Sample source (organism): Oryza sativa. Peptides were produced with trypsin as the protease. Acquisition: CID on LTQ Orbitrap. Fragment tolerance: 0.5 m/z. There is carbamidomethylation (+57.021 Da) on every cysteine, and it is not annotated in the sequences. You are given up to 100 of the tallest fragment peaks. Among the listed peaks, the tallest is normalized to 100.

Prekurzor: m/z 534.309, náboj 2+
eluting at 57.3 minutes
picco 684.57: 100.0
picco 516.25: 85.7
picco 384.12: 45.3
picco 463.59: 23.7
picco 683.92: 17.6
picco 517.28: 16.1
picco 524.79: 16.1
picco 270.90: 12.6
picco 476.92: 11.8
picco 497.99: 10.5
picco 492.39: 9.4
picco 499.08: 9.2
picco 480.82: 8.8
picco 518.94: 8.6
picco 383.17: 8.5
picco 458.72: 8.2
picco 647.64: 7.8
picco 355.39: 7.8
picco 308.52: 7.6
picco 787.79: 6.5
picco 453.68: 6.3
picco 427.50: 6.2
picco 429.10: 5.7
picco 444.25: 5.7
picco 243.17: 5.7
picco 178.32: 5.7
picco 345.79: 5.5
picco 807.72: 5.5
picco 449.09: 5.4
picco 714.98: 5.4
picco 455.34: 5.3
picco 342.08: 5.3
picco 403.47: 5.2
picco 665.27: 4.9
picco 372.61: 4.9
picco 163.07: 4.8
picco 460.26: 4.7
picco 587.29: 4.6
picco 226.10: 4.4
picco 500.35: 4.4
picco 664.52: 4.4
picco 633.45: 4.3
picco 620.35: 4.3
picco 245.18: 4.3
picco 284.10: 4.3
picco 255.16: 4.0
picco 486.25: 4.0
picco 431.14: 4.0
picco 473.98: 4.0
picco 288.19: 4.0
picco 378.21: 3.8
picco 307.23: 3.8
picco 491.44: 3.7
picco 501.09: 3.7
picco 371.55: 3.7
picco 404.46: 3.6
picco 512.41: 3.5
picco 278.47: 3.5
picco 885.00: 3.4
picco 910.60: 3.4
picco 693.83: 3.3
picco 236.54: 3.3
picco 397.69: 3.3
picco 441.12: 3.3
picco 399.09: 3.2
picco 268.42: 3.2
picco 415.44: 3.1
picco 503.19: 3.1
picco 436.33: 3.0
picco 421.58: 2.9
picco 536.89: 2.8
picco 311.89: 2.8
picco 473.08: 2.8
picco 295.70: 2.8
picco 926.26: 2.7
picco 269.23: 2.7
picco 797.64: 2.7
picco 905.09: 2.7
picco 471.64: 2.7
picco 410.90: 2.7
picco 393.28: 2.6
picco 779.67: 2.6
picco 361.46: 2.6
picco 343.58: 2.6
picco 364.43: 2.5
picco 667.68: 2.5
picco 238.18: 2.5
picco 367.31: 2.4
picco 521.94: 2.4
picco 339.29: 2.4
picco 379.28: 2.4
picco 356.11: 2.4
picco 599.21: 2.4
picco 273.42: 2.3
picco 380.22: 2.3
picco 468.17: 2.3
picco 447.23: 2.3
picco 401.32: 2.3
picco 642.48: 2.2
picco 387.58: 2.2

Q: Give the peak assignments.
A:
* 288.19 = y2
* 516.25 = y4
* 587.29 = y5
* 684.57 = y6
* 463.59 = y8++
* 270.90 = b2
* 384.12 = b3
* 665.27 = b6
* 356.11 = a3
* 517.28 = y4 M+1

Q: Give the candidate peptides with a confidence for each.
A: [+42.0106]-VEIPAIDLR [near certain]

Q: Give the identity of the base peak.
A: The signal at m/z 684.57 corresponds to y6, namely the last 6 residues (PAIDLR), charge 1+.

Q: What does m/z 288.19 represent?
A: You are looking at y2 at m/z 288.19, which corresponds to the last 2 residues (LR), charge 1+.